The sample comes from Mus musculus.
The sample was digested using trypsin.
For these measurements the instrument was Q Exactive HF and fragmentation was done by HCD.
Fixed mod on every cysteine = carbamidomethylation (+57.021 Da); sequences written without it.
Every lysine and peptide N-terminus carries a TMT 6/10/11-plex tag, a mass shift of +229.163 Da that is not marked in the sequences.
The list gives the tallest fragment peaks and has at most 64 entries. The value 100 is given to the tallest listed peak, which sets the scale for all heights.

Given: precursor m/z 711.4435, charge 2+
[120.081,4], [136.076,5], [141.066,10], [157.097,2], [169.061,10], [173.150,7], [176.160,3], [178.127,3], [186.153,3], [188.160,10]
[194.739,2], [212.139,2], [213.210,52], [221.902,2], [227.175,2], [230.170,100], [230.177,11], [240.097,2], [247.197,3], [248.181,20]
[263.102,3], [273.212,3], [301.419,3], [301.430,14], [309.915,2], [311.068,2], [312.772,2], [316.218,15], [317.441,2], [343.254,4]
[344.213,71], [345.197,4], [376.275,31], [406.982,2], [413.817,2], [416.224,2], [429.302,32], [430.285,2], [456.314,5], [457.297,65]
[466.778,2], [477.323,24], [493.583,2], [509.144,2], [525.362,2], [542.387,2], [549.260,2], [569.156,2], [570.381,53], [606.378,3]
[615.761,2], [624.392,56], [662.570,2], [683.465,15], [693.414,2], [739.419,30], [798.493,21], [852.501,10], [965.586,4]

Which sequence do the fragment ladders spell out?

Since the precursor at m/z 711.4435 has charge 2+, its neutral mass is 1420.872 Da.

Series: y; read from: C-terminus; start: water plus a proton (19.018):
y1 376.275: +357.257 = K(+229.16)
y2 477.323: +101.048 = T
y3 624.392: +147.069 = F
y4 739.419: +115.027 = D
y5 852.501: +113.082 = L/I
y6 965.586: +113.085 = L/I
From the end of the y ladder to the whole peptide (MH+): 456.29 = perhaps A + R, or L/I + N, or Q + V, after taking off the terminal +229.16 (order unknown)

Take a proton (1.007) as the start and read the b series from the N-terminus:
b1 344.213: +343.206 = N with the terminal +229.16
b2 457.297: +113.084 = L/I
b3 570.381: +113.084 = L/I
b4 683.465: +113.084 = L/I
b5 798.493: +115.028 = D
Last b -> MH+ - H2O (whole peptide): 605.38 = residues not identified by this step

Match = NILIDFTK, mass (calc.) = 1420.870 Da. Caveat: nothing in these steps tells L from I.

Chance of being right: 0.99
Peak labels: imm(F) 120.081, internal IL 227.175, intact tag 230.170, internal DF 263.102, a1 316.218, b1 344.213, y1 376.275, a2 429.302, b2 457.297, y2 477.323, a3 542.387, b3 570.381, y3-H2O 606.378, y3 624.392, b4 683.465, y4 739.419, b5 798.493, y5 852.501, y6 965.586